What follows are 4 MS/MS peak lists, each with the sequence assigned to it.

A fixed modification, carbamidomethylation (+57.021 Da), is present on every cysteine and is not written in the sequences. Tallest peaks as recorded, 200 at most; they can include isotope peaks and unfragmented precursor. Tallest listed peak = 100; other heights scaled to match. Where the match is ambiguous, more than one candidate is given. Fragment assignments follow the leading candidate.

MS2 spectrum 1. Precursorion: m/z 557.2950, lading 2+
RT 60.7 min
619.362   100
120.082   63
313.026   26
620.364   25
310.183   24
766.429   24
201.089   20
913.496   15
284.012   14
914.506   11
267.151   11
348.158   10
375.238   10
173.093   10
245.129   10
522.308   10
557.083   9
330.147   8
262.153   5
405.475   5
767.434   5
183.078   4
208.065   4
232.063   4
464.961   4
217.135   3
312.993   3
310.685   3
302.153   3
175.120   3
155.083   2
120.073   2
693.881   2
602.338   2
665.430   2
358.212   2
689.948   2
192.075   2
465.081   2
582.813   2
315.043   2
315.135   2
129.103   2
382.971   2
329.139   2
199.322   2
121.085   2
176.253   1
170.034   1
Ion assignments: 619.362 y5 | 120.082 Imm-F | 620.364 y5 M+1 | 310.183 y5^2 | 766.429 y6 | 201.089 b2 | 913.496 y7 | 914.506 y7 M+1 | 348.158 b3 | 375.238 y3 | 173.093 a2 | 245.129 y2-NH3 | 522.308 y4 | 330.147 b3-H2O | 262.153 y2 | 767.434 y6 M+1 | 183.078 b2-H2O | 310.685 y5^2 M+1 | 175.120 y1 | 602.338 y5-NH3 | 358.212 y3-NH3 | 121.085 Imm-F M+1
Proposed sequence: EAFFPFISR - confident, 99%
Mods: none
Precursor error: +8.9 ppm
Matched intensity: 76%
Species: Homo sapiens
Observed mass: 1112.575 Da

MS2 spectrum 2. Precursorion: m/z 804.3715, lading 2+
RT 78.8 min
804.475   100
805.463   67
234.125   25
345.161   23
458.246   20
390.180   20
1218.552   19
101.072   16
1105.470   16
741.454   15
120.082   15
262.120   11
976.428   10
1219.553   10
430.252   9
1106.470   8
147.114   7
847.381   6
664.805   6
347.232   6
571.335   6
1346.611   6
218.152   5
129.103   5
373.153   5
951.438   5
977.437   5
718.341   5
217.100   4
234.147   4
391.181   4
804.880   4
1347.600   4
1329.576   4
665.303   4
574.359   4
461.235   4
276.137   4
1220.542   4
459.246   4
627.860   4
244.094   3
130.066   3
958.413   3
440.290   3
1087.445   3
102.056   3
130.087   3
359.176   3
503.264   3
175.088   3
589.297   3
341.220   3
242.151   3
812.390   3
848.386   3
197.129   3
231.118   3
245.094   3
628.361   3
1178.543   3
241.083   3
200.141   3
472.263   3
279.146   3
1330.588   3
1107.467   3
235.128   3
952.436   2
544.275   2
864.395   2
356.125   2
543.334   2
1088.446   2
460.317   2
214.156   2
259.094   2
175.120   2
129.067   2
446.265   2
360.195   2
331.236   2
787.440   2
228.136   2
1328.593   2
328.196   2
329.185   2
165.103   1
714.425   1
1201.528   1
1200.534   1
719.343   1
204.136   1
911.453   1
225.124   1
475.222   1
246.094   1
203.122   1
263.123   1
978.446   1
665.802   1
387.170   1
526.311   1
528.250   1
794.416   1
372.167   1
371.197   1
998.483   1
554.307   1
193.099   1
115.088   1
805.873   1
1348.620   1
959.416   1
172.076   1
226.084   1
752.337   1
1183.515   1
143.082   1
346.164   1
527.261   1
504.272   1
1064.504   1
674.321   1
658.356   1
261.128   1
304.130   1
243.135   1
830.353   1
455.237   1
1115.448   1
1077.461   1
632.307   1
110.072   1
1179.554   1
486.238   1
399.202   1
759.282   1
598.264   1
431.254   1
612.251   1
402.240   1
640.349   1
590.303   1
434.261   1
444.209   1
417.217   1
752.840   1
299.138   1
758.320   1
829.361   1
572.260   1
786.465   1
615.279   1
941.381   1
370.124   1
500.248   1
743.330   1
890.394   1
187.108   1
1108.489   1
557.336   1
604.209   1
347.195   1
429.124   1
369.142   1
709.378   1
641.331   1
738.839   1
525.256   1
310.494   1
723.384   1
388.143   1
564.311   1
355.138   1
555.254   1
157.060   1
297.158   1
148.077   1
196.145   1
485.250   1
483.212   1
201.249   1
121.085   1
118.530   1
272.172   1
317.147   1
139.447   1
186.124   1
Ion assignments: 234.125 a2 | 390.180 b3 | 1218.552 y10 | 101.072 Imm-Q | 1105.470 y9 | 120.082 Imm-F | 262.120 b2 | 976.428 y8 | 1219.553 y10 M+1 | 1106.470 y9 M+1 | 147.114 y1 | 847.381 y7 | 664.805 y11-H2O^2 | 1346.611 y11 | 218.152 y2 | 129.103 y1-H2O | 373.153 b3-NH3 | 977.437 y8 M+1 | 718.341 y6 | 391.181 b3 M+1 | 1329.576 y11-NH3 | 665.303 y11-H2O^2 M+1 | 461.235 y4 | 276.137 internal-FQ | 244.094 internal-NE | 958.413 y8-H2O | 102.056 Imm-E | 130.087 y1-NH3 | 503.264 b4 | 589.297 y5 | 242.151 internal-QL | 848.386 y7 M+1 | 241.083 internal-EE-H2O | 200.141 y2-H2O | 1330.588 y11-NH3 M+1 | 1107.467 y9 M+2 | 235.128 a2 M+1 | 214.156 internal-QL-CO | 259.094 internal-EE | 1328.593 y11-H2O | 329.185 y3-H2O | 1201.528 y10-NH3 | 1200.534 y10-H2O | 719.343 y6 M+1 | 225.124 internal-LE-H2O | 263.123 b2 M+1 | 978.446 y8 M+2 | 665.802 y11-H2O^2 M+2 | 372.167 b3-H2O | 371.197 internal-QLE | 959.416 y8-H2O M+1 | 226.084 internal-NE-H2O | 504.272 b4 M+1 | 243.135 internal-LE | 830.353 y7-NH3 | 632.307 b5 | 486.238 b4-NH3 | 590.303 y5 M+1 | 444.209 y4-NH3 | 615.279 b5-NH3 | 890.394 b7 | 347.195 y3 | 738.839 y12-NH3^2 | 485.250 b4-H2O | 121.085 Imm-F M+1
Proposed sequence: NFQLEEEEQNEAK - probable, 90%
Mods: none
Precursor error: +10.8 ppm
Matched intensity: 41%
Observed mass: 1606.728 Da

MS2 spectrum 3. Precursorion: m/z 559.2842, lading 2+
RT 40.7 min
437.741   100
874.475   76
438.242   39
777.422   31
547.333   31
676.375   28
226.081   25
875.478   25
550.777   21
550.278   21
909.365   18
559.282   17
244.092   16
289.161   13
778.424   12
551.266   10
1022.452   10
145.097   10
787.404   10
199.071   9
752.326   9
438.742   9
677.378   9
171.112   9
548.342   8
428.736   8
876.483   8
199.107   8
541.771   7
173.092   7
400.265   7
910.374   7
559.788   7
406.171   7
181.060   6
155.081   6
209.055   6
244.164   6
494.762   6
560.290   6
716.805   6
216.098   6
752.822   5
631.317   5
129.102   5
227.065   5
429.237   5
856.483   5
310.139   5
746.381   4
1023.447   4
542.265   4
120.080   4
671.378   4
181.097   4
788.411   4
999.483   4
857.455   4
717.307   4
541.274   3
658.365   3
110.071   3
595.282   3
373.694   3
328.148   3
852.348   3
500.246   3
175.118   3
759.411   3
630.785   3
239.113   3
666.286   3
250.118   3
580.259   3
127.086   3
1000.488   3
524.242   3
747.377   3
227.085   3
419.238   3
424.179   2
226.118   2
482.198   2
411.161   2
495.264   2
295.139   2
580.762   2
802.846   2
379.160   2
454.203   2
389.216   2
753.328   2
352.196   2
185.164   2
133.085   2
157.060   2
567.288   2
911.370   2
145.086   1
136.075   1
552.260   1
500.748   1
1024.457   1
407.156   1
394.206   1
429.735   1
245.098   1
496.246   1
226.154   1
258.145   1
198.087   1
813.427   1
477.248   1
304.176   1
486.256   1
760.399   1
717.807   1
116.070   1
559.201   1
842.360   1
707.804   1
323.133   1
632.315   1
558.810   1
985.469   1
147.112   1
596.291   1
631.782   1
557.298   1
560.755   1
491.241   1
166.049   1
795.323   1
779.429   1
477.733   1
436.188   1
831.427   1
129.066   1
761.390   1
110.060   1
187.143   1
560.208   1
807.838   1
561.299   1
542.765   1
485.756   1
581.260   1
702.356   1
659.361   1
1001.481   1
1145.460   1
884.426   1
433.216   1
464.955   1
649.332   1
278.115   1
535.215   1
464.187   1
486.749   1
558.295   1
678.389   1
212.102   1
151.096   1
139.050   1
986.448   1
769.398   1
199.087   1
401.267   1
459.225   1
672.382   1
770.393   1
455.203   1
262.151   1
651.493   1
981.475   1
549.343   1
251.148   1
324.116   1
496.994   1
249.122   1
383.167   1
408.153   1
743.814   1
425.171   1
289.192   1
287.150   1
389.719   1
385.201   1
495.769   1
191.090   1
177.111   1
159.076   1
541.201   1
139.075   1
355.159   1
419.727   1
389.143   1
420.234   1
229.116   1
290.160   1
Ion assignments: 437.741 y7^2 | 874.475 y7 | 438.242 y7^2 M+1 | 777.422 y6 | 547.333 y4 | 676.375 y5 | 226.081 b2-H2O | 875.478 y7 M+1 | 550.777 prec-H2O^2 M+1 | 550.278 prec-H2O^2 | 559.282 prec^2 | 244.092 b2 | 778.424 y6 M+1 | 438.742 y7^2 M+2 | 677.378 y5 M+1 | 171.112 internal-PT-CO | 428.736 y7-H2O^2 | 876.483 y7 M+2 | 199.107 internal-PT | 400.265 y3 | 559.788 prec^2 M+1 | 244.164 y2 | 494.762 y8^2 | 560.290 prec^2 M+2 | 216.098 a2 | 631.317 internal-PTEFR | 129.102 y1-H2O | 227.065 b2-NH3 | 429.237 y7-H2O^2 M+1 | 310.139 internal-PTE-H2O | 120.080 Imm-F | 181.097 internal-PT-H2O | 857.455 y7-NH3 | 658.365 y5-H2O | 328.148 internal-PTE | 759.411 y6-H2O | 424.179 b4-H2O | 495.264 y8^2 M+1 | 389.216 y6^2 | 429.735 y7-H2O^2 M+2 | 245.098 b2 M+1 | 226.154 y2-H2O | 304.176 internal-FR | 760.399 y6-NH3 | 323.133 b3-H2O | 632.315 internal-PTEFR M+1 | 147.112 y1 | 779.429 y6 M+2 | 485.756 y8-H2O^2 | 433.216 internal-EFR | 212.102 internal-NP | 401.267 y3 M+1 | 324.116 b3-NH3 | 389.719 y6^2 M+1 | 495.769 y8^2 M+2
Proposed sequence: ENPTEFRPK - confident, 99%
Mods: none
Precursor error: -2.3 ppm
Matched intensity: 63%
Species: Homo sapiens
Observed mass: 1116.554 Da

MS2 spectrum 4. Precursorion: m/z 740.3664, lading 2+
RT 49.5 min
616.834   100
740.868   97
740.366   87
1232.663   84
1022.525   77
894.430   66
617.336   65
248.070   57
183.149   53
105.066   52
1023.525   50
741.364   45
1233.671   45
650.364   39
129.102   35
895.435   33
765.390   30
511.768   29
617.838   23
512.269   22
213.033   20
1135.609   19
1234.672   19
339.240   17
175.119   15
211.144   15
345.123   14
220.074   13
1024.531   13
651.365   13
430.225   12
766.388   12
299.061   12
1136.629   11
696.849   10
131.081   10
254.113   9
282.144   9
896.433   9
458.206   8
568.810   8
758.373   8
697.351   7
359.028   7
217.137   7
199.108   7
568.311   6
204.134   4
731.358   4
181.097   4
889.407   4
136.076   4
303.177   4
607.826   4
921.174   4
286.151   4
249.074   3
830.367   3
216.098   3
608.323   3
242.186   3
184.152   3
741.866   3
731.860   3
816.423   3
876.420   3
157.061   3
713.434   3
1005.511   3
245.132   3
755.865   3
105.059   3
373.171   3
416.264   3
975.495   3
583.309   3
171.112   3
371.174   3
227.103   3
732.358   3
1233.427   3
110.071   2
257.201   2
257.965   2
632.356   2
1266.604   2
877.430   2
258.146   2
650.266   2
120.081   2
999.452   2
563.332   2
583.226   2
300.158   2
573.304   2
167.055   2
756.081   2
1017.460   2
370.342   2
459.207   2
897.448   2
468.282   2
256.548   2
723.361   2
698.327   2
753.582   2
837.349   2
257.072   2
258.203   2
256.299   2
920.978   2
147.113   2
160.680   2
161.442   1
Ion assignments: 616.834 y10^2 | 740.868 prec^2 M+1 | 740.366 prec^2 | 1232.663 y10 | 1022.525 y8 | 894.430 y7 | 617.336 y10^2 M+1 | 248.070 b2 | 183.149 internal-PI-CO | 1023.525 y8 M+1 | 741.364 prec^2 M+2 | 1233.671 y10 M+1 | 650.364 y5 | 895.435 y7 M+1 | 765.390 y6 | 511.768 y8^2 | 617.838 y10^2 M+2 | 512.269 y8^2 M+1 | 1135.609 y9 | 1234.672 y10 M+2 | 339.240 internal-PIK | 175.119 y1 | 211.144 internal-PI | 345.123 b3 | 220.074 a2 | 1024.531 y8 M+2 | 651.365 y5 M+1 | 766.388 y6 M+1 | 696.849 y11^2 | 896.433 y7 M+2 | 458.206 b4 | 568.810 y9^2 M+1 | 697.351 y11^2 M+1 | 568.311 y9^2 | 731.358 prec-H2O^2 | 303.177 y2 | 607.826 y10-H2O^2 | 286.151 y2-NH3 | 249.074 b2 M+1 | 830.367 b7 | 608.323 y10-H2O^2 M+1 | 242.186 internal-IK | 184.152 internal-PI-CO M+1 | 741.866 prec^2 M+3 | 731.860 prec-H2O^2 M+1 | 876.420 y7-H2O | 373.171 internal-KED | 416.264 y3 | 583.309 internal-PIKED | 371.174 internal-CPI | 732.358 prec-H2O^2 M+2 | 632.356 y5-H2O | 877.430 y7-H2O M+1 | 258.146 internal-KE | 120.081 Imm-F | 563.332 y4 | 459.207 b4 M+1 | 468.282 internal-PIKE
Proposed sequence: SCPIKEDSFLQR - confident, 99%
Mods: only the fixed ones
Precursor error: -0.3 ppm
Matched intensity: 81%
Species: Homo sapiens
Observed mass: 1478.718 Da
Probably mixed in: PTTYQMDVNPEGK, charge 2, m/z 740.34; its peaks: 147.113 y1 | 199.108 b2 | 204.134 y2 | 300.158 b3 | 837.349 b7 | 889.407 y8 | 1017.460 y9

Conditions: Source species: Homo sapiens. Fragmentation = HCD.